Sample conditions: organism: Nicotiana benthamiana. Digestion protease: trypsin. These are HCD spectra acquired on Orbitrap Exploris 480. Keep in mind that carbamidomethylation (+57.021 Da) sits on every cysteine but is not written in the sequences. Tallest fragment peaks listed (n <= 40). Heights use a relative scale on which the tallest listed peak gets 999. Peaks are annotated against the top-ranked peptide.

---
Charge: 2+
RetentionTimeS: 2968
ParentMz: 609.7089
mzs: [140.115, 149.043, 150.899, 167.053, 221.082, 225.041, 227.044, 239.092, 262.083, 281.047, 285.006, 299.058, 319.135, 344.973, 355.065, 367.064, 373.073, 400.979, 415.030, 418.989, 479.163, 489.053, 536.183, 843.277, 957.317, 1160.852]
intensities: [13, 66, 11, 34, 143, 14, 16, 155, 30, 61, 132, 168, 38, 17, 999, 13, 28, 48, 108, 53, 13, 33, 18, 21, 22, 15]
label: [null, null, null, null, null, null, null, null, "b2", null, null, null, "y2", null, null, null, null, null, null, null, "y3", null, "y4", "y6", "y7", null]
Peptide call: TCNCFGCHY
Match confidence: 90%
Molecular formula: C49H67N15O16S3
Intensity explained: 6%
Measured neutral mass: 1217.403 Da
Residues the ladder does not order: T1-C2, C4-F5, H8-Y9